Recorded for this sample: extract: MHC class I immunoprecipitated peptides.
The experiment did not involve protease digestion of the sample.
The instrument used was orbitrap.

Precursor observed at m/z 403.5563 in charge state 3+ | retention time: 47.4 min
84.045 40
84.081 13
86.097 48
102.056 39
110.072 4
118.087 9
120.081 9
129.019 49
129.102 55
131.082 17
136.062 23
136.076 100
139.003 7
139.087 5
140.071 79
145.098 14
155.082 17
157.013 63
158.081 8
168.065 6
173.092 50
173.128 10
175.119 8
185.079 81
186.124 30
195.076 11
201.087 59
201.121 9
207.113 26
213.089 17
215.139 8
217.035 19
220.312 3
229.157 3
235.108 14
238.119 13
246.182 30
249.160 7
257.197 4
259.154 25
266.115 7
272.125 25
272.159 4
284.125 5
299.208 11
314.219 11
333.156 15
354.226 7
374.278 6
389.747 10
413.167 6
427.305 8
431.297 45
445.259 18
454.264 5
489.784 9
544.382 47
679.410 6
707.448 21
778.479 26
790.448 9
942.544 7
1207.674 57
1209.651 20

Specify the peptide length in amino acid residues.
Peptide length = 11 residues.

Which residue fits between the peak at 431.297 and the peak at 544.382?
Difference 113.085, in line with leucine or isoleucine (L/I) (residue mass 113.084).

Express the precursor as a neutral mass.
It is 1207.647 Da, since (m/z − 1.00728) × 3 gives that value.

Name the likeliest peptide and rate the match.
ETAEAYLGKKV (confidence 0.99)

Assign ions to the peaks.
{"y1": 118.087, "y2": 246.182, "y3": 374.278, "y4": 431.297, "y5": 544.382, "y6": 707.448, "y6^2": 354.226, "y7": 778.479, "y7^2": 389.747, "y8^2": 454.264, "y9^2": 489.784, "y2-NH3": 229.157, "y8-H2O^2": 445.259, "b2-H2O": 213.089, "b3-H2O": 284.125, "b4-H2O": 413.167, "a1": 102.056, "int AEA": 272.125, "int LGK": 299.208, "int GKK": 314.219, "int LGKK": 427.305, "E-H2O immonium": 84.045, "K-NH3 immonium": 84.081, "L/I immonium": 86.097, "Y immonium": 136.076}

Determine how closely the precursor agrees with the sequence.
The expected m/z is 403.5556, making the error +1.8 ppm.

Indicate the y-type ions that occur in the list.
y1, y2, y3, y4, y5, y6, y7, y8 and y9.

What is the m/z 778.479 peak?
The annotation at m/z 778.479 is y7, which stands for the last 7 residues (AYLGKKV), charge 1+.